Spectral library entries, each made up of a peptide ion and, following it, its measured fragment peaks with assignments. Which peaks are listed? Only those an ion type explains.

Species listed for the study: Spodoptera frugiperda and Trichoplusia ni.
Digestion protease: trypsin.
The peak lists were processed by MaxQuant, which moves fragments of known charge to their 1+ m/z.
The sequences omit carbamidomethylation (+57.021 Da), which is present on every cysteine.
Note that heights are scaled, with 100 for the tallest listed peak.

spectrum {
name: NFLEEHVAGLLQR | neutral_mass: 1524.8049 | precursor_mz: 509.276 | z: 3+
# m/z  rel. int. %  assignment
110.072  34  Imm-H
120.081  49  Imm-F
175.119  17  y1
209.140  8  int(HV-28)
215.139  5  int(LE-28)
234.124  48  a2
237.134  7  int(HV)
242.150  4  int(LQ)
243.132  4  int(LE)
245.092  4  b2-17
249.098  8  int(EH-18)
262.119  7  b2
267.110  13  int(EH)
286.150  6  y2-17
303.177  8  y2
366.177  4  int(EHV)
375.203  3  b3
378.141  13  int(EEH-18)
396.151  12  int(EEH)
399.231  4  y3-17
416.261  12  y3
495.220  3  int(EEHV)
529.347  4  y4
586.367  36  y5
640.382  3  y6-17
657.405  100  y6
756.472  42  y7
893.532  30  y8
1004.564  4  y9-18
1022.574  10  y9
1133.606  11  y10-18
1151.617  7  y10
1264.699  9  y11
}
Estimated probability: 0.99

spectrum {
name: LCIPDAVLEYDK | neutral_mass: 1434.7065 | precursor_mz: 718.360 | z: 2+
# m/z  rel. int. %  assignment
129.103  30  y1-18
130.087  14  y1-17
133.043  8  Imm-C(cam)
136.076  26  Imm-Y
147.113  25  y1
246.127  25  a2
262.138  16  y2
274.122  100  b2
284.124  20  int(PDA)
286.138  7  int(DAV)
326.171  12  int(IPD)
383.191  20  int(PDAV)
425.204  14  y3
496.279  12  int(PDAVL)
554.245  13  y4
625.318  11  int(PDAVLE)
667.329  18  y5
837.434  11  y7
952.462  5  y8
1049.515  46  y9
}
Estimated probability: 0.99

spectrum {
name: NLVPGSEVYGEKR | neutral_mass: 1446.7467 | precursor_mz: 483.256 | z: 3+
# m/z  rel. int. %  assignment
136.076  100  Imm-Y
158.093  5  y1-17
175.119  31  y1
200.139  62  a2
228.134  23  b2
242.114  7  int(PGS)
303.214  17  y2
310.176  15  b3-17
327.202  11  b3
371.155  10  int(PGSE)
489.278  10  y4
652.338  18  y5
751.410  12  y6
880.452  4  y7
967.484  10  y8
1121.558  13  y10
}
Estimated probability: 0.99